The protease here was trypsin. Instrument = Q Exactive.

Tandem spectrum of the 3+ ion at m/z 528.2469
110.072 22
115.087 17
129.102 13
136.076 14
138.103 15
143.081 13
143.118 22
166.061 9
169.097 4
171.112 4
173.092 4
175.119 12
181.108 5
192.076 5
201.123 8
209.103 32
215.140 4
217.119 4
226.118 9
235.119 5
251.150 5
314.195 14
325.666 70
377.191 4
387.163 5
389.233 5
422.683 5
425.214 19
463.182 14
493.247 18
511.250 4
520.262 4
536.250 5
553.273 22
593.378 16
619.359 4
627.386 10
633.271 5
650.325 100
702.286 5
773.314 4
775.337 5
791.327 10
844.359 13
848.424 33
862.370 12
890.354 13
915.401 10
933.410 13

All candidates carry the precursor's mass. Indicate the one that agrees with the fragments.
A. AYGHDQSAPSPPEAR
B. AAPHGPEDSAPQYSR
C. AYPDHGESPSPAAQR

B
The b and y ions that match come to 3 for A, 10 for B and 1 for C.

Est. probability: 99%
Ion assignments: {"y1": 175.119, "y3": 425.214, "y4": 553.273, "y5": 650.325, "y5(2+)": 325.666, "b2": 143.081, "b4": 377.191, "b8": 775.337, "b9": 862.370, "b10": 933.410, "y4-NH3": 536.250, "b9-H2O": 844.359, "b9-H2O(2+)": 422.683, "b10-H2O": 915.401, "a2": 115.087, "int AP": 169.097, "int PQ": 226.118, "int PH": 235.119, "imm. H": 110.072, "imm. Y": 136.076}